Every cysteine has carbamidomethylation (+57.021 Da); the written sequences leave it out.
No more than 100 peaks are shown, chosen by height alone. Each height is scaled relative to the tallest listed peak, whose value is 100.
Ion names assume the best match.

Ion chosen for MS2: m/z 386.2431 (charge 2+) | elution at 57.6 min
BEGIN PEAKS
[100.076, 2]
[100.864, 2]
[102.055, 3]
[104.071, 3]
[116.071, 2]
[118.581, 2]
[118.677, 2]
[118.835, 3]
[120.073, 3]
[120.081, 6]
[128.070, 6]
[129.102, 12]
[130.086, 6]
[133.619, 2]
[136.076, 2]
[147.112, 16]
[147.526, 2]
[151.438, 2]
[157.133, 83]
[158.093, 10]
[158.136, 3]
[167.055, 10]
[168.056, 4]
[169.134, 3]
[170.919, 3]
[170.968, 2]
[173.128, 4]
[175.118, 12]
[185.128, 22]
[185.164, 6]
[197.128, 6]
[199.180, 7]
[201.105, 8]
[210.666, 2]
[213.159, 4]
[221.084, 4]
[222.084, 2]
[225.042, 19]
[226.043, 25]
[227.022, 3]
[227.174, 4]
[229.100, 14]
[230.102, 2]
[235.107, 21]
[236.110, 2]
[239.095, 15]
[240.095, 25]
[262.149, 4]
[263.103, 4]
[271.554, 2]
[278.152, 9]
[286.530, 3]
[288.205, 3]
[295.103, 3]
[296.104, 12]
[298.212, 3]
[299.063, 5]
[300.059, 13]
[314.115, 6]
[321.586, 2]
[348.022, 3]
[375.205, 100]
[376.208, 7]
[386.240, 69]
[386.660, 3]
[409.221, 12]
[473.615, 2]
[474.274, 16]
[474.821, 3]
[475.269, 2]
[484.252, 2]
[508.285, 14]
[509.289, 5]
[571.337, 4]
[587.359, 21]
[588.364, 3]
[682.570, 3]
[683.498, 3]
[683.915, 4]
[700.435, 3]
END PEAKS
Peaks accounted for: 147.112: y1; 278.152: y2; 375.205: y3; 474.274: y4; 587.359: y5; 700.435: y6; 185.128: b2; 298.212: b3; 129.102: y1-H2O; 130.086: y1-NH3; 157.133: a2; 386.240: precursor 2+; 169.134: VP-CO internal; 185.164: LV-CO internal; 197.128: VP internal; 199.180: LL-CO internal; 201.105: PM-CO internal; 213.159: LV internal; 227.174: LL internal; 229.100: PM internal; 158.136: a2 isotope; 230.102: PM internal isotope; 376.208: y3 isotope; 588.364: y5 isotope
Best candidate: ALLVPMK
Match confidence: secure
PTMs: none
Elemental formula: C36H66N8O8S
Theoretical neutral mass: 770.4724 Da
Explained intensity: 57%
Precursor neutral mass: 770.472 Da

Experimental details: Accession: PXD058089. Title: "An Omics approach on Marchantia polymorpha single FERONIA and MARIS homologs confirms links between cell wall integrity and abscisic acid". Sample origin: Marchantia polymorpha. Enzymatic digestion was performed using trypsin. Acquired on Q Exactive Plus with HCD.